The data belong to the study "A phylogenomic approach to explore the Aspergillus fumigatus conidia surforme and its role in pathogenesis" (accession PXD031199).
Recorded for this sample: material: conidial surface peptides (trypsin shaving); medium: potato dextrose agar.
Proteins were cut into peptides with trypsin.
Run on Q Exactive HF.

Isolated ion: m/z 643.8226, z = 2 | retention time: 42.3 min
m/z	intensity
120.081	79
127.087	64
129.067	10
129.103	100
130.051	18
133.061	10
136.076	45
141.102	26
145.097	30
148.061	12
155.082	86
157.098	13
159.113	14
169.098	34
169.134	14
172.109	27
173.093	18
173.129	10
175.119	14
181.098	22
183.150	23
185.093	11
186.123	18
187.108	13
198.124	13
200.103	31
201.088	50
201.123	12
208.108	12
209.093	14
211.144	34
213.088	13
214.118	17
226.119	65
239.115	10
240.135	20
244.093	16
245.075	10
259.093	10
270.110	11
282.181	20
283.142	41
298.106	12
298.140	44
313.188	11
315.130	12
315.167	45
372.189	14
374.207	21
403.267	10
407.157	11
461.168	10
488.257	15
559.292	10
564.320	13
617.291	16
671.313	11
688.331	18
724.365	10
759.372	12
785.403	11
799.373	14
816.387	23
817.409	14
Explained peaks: y3 315.167 | y4 372.189 | b2 169.098 | b3 282.181 | b5 559.292 | b6 688.331 | b7 759.372 | b8 816.387 | y2-H2O 200.103 | y2-NH3 201.088 | y3-NH3 298.140 | b6-NH3 671.313 | b8-NH3 799.373 | a2 141.102 | int. GVG 214.118 | int. GPQ 283.142 | int. NEA 315.130 | int. PLY 374.207 | int. YNE 407.157 | int. PLYNE 617.291 | imm. Y 136.076
ID: APLYNEAGVGPQA, 99%
Modified residues: none; Molecular formula: C57H87N15O19; Calculated monoisotopic mass: 1285.6303 Da; Mass error: +0.3 ppm; Matched intensity: 35%; Backbone bonds with an ion: 8 of 12; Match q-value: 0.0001; Specificity: one end was not made by the enzyme; Order taken from the database: A1-P2, Y4-N5, P11-A13